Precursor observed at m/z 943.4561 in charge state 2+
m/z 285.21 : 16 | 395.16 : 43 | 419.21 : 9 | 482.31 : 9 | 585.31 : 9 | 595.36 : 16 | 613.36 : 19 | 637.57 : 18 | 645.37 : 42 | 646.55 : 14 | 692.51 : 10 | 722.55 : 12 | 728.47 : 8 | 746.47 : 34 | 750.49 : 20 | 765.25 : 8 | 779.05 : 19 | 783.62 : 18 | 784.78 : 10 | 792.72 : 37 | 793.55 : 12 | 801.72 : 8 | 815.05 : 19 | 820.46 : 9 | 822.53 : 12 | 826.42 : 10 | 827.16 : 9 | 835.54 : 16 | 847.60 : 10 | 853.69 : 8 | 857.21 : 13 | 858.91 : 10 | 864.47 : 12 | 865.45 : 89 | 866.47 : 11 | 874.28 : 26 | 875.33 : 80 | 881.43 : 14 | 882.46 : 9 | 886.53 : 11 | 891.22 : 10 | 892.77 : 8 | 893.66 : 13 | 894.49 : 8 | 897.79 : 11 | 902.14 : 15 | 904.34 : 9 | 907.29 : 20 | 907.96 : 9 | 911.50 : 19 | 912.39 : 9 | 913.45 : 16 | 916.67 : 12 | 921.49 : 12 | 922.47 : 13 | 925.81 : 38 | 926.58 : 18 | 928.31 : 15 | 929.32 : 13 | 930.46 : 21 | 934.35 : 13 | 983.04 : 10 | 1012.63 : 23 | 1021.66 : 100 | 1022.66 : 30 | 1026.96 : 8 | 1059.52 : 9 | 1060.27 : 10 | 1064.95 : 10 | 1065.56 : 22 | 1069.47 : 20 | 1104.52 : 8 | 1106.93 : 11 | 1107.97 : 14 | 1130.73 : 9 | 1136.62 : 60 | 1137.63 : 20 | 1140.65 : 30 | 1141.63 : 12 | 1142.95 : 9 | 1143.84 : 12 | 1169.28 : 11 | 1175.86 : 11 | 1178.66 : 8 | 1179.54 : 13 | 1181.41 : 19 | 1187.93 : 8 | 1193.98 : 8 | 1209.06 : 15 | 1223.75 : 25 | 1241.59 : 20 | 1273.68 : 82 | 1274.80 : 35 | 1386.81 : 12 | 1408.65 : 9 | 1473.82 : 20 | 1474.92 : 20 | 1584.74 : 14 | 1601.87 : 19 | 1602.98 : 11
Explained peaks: y3 +MLR at 419.21 | y5 +PE at 645.37 | y6 +T at 746.47 | y8 +FQ at 1021.66 | y9 +D at 1136.62 | y10 +H at 1273.68 | y10++ at 637.57 | y11 +L at 1386.81 | y12 +S at 1473.82 | y13 +Q at 1601.87 | y14++ +F at 875.33 | b2 +HF at 285.21 | b5 +QSL at 613.36 | b6 +H at 750.49 | b7 +D at 865.45 | b8 +F at 1012.63 | b9 +Q at 1140.65 | b10 +T at 1241.59 | b3-H2O at 395.16 | b4-H2O at 482.31 | b5-H2O at 595.36 | a5 at 585.31 | a6 at 722.55 | y6-H2O or y12-H2O++ at 728.47 | y5 M+1 at 646.55 | b7 M+1 at 866.47 | y8 M+1 at 1022.66 | y9 M+1 at 1137.63 | b9 M+1 at 1141.63 | y10 M+1 at 1274.80 | y12 M+1 at 1474.92 | y13 M+1 at 1602.98
Candidate sequences: {"HFQSLHDFQTPEMLR": 0.99}
PTMs: none; Theoretical neutral mass: 1884.8941 Da; Mass error: +1.9 ppm; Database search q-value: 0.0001; Protein match: RNA editing associated helicase 2 (REH2, Q581T1); Protein positions: 1734-1748; Neutral mass: 1884.898 Da; Residues whose order the peaks leave open: P11-E12, M13-R15

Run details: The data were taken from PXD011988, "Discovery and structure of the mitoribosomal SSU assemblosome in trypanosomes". This one is from Trypanosoma brucei brucei TREU927. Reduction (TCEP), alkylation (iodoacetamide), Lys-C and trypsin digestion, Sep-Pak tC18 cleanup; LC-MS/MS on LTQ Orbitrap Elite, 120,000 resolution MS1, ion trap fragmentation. Protease used: trypsin. The mass spectrometer was LTQ Orbitrap Elite. MS2 resolution: low (0.5 m/z tolerance).